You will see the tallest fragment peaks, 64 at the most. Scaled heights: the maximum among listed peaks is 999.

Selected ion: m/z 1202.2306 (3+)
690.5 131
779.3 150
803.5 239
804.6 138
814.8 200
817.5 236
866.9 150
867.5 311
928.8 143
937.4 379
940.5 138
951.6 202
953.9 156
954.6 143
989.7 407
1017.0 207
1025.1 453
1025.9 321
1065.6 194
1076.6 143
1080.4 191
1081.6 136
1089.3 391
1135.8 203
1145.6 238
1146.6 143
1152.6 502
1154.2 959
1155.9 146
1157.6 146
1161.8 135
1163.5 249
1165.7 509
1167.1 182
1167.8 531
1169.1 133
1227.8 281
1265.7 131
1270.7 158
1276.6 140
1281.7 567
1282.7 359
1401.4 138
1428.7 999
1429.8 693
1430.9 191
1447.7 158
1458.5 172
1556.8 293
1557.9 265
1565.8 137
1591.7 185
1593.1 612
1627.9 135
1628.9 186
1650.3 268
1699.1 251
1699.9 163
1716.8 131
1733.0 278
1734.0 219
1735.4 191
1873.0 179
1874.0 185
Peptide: HGLDNYRGYSLGNWVC[Propionamide]AAKFESNFNTQATNR
Conf.: fairly confident, 90%
Modified residues: propionamide on C16; Chemical formula: C157H230N48O49S; Protein match: Lysozyme C (LYZ, P00698); Location: 33-63; Organism: Gallus gallus
Ions assigned: 690.5: y6, 951.6: y8 +FN, 1065.6: y9 +N, 1152.6: y10 +S, 1281.7: y11 +E, 1428.7: y12 +F, 1556.8: y13 +K, 1627.9: y14 +A, 1699.1: y15 +A, 1873.0: y16 +C[Propionamide], 937.4: y16(2+), 1591.7: y27(2+), 1076.6: b9, 1163.5: b10 +S, 1276.6: b11 +L, 1447.7: b13 +GN, 817.5: b14(2+) +W, 1733.0: b15 +V, 866.9: b15(2+), 953.9: b16(2+) +C[Propionamide], 989.7: b17(2+) +A, 1025.1: b18(2+) +A, 1089.3: b19(2+) +K, 1270.7: b22(2+) +FES, 1401.4: b24(2+) +NF, 1458.5: b25(2+) +N, 1145.6: b10-H2O, 814.8: y14(2+) or y21(3+), 1282.7: y11 iso1, 1429.8: y12 iso1, 1557.9: y13 iso1, 1699.9: y15 iso1, 1734.0: b15 iso1, 1874.0: y16 iso1

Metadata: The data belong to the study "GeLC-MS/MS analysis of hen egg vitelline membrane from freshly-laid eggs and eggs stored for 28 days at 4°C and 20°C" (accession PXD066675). Sampled organism(s): Gallus gallus. Sample conditions: strain: Lohmann Tradition laying hens; material: egg vitelline membrane; time: 0 days (freshly laid); treatment: none (freshly laid). The protein sample was treated with trypsin for digestion. The mass spectrometer was LTQ Orbitrap Velos. Low-resolution MS/MS; allow 0.5 m/z on fragment masses.